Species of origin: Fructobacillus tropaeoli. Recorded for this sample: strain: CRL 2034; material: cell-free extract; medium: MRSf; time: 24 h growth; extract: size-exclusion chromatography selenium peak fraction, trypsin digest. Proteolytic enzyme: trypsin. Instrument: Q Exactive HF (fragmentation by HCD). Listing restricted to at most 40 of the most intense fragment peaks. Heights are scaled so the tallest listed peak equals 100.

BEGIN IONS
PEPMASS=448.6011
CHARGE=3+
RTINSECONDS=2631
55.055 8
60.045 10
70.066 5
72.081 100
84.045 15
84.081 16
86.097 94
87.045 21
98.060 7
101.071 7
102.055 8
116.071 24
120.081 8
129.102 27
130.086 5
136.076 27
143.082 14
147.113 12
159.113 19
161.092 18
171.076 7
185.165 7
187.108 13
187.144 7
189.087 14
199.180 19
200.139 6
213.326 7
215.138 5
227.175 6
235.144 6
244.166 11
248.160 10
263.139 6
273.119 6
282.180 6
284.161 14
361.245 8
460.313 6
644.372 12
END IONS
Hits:
#1 STLLSVVSNAKPK (prob. 90%)
PTMs: none; Calculated mass: 1342.7820 Da; Backbone bonds with an ion: 4 of 12; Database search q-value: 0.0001; Neutral mass: 1342.781 Da
Peaks accounted for: y1 147.113 | y2 244.166 | y6 644.372 | b2 189.087 | y1-18 129.102 | y1-17 130.086 | b2-18 171.076 | b3-18 284.161 | a1 60.045 | a2 161.092 | int. SV-28 159.113 | int. SV 187.108 | int. TL-28 187.144 | int. LL-28 199.180 | int. AK 200.139 | int. TL 215.138 | int. LL 227.175 | int. SNA 273.119 | imm. P 70.066 | imm. V 72.081 | imm. K-17 84.081 | imm. L/I 86.097